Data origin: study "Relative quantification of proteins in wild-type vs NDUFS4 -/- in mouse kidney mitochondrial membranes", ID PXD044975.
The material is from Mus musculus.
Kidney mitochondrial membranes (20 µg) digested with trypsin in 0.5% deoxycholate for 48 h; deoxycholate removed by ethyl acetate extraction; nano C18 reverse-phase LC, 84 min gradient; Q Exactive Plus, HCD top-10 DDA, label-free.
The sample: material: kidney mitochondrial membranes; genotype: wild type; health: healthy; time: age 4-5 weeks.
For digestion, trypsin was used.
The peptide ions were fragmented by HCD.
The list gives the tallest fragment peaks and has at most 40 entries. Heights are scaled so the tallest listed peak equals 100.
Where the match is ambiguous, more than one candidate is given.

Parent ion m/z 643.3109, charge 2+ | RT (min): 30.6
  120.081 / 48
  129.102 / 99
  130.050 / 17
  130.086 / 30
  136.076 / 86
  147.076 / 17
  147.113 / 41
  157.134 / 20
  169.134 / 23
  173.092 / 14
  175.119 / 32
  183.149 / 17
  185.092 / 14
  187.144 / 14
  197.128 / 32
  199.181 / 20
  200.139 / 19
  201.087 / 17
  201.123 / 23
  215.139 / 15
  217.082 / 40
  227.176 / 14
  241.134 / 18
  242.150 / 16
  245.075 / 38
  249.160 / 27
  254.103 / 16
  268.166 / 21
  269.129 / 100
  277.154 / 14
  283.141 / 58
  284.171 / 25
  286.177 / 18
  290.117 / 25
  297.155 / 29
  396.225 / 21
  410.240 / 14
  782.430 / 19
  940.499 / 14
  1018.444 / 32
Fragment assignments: 129.10 = y(1)-H2O, 130.09 = y(1)-NH3, 147.11 = y(1), 217.08 = a(2), 245.08 = b(2), 284.17 = y(2), 782.43 = y(6), 940.50 = y(8)
ID: DETSAAQWLHK [0.99]
PTMs: none | Monoisotopic mass: 1284.6099 Da | Mass error: -2.0 ppm | Intensity explained: 26% | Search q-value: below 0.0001 | Cleavage: one end was not made by the enzyme | Order not fixed by the main ion series: D1-E2, S4-A5, A6-L9